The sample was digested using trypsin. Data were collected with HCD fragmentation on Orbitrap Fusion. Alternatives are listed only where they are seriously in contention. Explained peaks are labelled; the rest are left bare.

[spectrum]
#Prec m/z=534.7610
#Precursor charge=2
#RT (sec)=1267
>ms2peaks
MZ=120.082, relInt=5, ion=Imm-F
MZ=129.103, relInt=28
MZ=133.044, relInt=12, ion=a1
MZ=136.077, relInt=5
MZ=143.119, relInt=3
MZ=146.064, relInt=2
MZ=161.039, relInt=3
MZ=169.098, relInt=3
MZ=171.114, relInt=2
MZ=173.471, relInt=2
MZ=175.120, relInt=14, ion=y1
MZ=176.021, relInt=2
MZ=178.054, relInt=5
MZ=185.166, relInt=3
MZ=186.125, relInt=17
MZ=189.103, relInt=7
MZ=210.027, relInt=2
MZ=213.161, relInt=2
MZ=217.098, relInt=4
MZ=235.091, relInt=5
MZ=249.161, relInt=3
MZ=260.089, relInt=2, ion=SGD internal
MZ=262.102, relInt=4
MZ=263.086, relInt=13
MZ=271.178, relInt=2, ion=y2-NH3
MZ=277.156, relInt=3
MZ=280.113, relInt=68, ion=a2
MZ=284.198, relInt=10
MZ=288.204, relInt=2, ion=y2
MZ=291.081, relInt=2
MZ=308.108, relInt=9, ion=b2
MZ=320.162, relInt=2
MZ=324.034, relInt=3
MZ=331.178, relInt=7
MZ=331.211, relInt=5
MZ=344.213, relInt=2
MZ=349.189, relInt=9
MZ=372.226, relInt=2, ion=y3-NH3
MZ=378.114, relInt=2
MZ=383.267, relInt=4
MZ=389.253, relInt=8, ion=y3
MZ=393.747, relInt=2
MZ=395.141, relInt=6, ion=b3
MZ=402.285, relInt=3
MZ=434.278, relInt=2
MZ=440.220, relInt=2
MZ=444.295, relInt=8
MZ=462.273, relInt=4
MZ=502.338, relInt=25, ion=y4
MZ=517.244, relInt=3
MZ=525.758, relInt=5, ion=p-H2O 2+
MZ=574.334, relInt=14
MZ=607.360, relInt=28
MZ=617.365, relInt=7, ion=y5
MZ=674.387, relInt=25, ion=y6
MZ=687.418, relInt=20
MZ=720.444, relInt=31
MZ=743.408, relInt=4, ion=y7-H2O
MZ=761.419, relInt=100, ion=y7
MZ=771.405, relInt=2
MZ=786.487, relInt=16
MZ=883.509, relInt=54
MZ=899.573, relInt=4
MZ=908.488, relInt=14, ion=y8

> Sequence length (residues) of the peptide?
Residue count: 9.

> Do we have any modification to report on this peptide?
Yes, it has carbamidomethylation on C1.

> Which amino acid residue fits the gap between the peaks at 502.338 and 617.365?
Difference 115.027, in line with aspartate (D) (residue mass 115.027).

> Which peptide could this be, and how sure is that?
#1 C[Carbamidomethyl]FSGDITIR: very high
Probable second peptide in the scan: GKYLYIGVR, charge 2, m/z 534.81; its peaks: b2 186.125, y3 331.211, b3 349.189, y4 444.295, b4 462.273, y5 607.360, y6 720.444, y7 883.509